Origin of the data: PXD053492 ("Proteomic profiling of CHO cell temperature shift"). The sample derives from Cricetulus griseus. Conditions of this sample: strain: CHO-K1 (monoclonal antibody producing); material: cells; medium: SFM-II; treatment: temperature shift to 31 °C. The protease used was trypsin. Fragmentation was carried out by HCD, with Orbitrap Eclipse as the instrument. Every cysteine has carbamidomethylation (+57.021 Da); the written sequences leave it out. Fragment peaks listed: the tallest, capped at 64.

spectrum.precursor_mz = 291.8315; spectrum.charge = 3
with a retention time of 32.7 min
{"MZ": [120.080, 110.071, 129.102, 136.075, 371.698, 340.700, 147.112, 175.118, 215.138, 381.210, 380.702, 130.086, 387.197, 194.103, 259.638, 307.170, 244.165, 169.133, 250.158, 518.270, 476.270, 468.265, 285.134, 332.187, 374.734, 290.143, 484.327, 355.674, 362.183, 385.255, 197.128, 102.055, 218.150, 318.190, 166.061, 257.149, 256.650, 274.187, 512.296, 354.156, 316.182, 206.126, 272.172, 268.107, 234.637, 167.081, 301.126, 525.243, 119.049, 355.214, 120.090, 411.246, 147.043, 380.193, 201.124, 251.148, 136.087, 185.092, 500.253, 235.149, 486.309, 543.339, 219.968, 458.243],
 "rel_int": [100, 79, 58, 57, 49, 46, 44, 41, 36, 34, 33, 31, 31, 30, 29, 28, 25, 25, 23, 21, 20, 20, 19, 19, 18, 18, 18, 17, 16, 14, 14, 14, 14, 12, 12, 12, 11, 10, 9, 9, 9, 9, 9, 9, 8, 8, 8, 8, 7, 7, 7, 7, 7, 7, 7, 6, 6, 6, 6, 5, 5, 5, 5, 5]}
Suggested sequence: IEIHYAK
Confidence: 99%
Modified residues: none
Formula: C41H64N10O11
Mass error: -3.3 ppm
Cleavages seen: 6 of 6
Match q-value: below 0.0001
Source protein: Condensin complex subunit 2 (Ncaph, A0A9J7JTW2)
Position in protein: 624-630
Measured neutral mass: 872.473 Da
Order taken from the database: none
Fragment assignments: 147.112 -> y(1), 218.150 -> y(2), 381.210 -> y(3), 518.270 -> y(4), 259.638 -> y(4)++, 316.182 -> y(5)++, 380.702 -> y(6)++, 129.102 -> y(1)-H2O, 130.086 -> y(1)-NH3, 201.124 -> y(2)-NH3, 371.698 -> y(6)-H2O++, 215.138 -> a(2), 362.183 -> internal EIH-H2O, 380.193 -> internal EIH, 102.055 -> imm(E), 110.071 -> imm(H), 136.075 -> imm(Y)